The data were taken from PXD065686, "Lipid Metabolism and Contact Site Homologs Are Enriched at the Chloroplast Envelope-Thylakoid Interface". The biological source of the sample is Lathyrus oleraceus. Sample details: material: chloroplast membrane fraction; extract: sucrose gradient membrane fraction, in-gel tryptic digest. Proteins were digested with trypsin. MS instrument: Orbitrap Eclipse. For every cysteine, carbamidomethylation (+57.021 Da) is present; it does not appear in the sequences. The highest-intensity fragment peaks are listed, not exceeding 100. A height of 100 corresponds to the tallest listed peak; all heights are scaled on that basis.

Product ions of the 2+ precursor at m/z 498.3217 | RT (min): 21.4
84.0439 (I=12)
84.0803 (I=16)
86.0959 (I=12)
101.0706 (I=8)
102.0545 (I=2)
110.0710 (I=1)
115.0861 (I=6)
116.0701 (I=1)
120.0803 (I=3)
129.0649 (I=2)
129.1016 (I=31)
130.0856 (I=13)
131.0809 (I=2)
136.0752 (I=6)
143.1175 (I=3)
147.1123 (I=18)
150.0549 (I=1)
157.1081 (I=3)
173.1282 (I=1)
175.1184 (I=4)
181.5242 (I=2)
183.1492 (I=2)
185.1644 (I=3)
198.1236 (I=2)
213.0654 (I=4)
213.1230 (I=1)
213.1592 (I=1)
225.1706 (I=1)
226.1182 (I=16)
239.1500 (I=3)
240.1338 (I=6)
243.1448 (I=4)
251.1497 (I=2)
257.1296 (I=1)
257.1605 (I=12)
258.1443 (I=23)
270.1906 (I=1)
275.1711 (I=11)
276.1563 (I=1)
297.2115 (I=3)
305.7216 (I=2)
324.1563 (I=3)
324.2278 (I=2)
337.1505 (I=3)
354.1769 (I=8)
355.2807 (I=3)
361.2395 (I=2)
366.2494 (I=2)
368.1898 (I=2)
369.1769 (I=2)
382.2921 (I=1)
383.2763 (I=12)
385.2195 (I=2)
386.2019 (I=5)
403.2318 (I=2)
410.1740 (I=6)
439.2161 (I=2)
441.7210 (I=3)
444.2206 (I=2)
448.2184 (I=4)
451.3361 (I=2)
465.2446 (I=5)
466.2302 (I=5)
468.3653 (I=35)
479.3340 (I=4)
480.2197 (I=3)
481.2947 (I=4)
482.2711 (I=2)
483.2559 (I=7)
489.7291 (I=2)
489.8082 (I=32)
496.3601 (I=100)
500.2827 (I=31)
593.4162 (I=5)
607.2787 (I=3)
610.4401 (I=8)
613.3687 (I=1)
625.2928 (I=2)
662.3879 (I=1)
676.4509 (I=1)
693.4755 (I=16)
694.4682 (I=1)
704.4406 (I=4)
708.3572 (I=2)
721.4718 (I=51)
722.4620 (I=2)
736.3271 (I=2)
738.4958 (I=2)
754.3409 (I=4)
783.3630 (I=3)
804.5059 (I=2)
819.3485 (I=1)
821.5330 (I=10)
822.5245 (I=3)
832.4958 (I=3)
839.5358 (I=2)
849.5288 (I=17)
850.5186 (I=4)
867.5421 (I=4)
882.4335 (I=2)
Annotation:
  147.1123 y1 +K
  275.1711 y2 +Q
  403.2318 y3 +Q
  500.2827 y4 +P
  613.3687 y5 +I
  839.5358 y7 +LL
  270.1906 b2 +RL
  383.2763 b3 +L
  496.3601 b4 +I
  593.4162 b5 +P
  297.2115 b5^2
  721.4718 b6 +Q
  361.2395 b6^2
  849.5288 b7 +Q
  129.1016 y1-H2O
  130.0856 y1-NH3
  257.1605 y2-H2O
  258.1443 y2-NH3
  385.2195 y3-H2O
  386.2019 y3-NH3
  482.2711 y4-H2O
  483.2559 y4-NH3
  366.2494 b3-NH3
  479.3340 b4-NH3
  704.4406 b6-NH3
  832.4958 b7-NH3
  355.2807 a3
  468.3653 a4
  693.4755 a6
  821.5330 a7
  489.8082 precursor-NH3^2
  198.1236 PQ-CO internal
  226.1182 PQ internal
  324.2278 LIP internal
  354.1769 PQQ internal
  84.0439 Imm-Q-NH3
  84.0803 Imm-K-NH3
  86.0959 Imm-L/I
  101.0706 Imm-Q
Best match: RLLIPQQK, probability 99%
Modifications: none; Chemical formula: C45H82N14O11; Calculated mass: 994.6287 Da; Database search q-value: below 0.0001